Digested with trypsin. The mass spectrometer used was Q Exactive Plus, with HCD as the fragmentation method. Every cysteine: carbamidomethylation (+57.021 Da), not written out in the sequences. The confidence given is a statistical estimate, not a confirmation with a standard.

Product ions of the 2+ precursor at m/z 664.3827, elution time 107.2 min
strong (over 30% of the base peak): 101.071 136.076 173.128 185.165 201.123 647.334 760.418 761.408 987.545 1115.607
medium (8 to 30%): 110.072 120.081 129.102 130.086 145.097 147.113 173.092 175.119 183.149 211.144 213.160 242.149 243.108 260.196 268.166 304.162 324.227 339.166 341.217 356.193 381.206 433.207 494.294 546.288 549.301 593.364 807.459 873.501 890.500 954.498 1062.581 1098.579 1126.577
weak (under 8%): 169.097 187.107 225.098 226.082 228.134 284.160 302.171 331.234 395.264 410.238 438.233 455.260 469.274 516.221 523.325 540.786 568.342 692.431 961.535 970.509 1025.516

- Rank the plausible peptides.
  {"VLQNLLTIEER": "99%"}

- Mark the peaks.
  y1 = 175.119, y2 = 304.162, y3 = 433.207, y4 = 546.288, y5 = 647.334, y6 = 760.418, y7 = 873.501, y8 = 987.545, y9 = 1115.607, b2 = 213.160, b3 = 341.217, b4 = 455.260, b5 = 568.342, y9-NH3 = 1098.579, y9-H2O^2 = 549.301, b4-NH3 = 438.233, a2 = 185.165, int(LQN) = 356.193, int(LQNL) = 469.274, Q immonium = 101.071
Likely also present: TVTAM[Oxidation]DVVYALK, 2+, precursor 663.85. Ions: y1 = 147.113, b2 = 201.123, y2 = 260.196, b3 = 302.171, y3 = 331.234, y4 = 494.294, y5 = 593.364, y6 = 692.431, y7 = 807.459, y8 = 954.498, y10 = 1126.577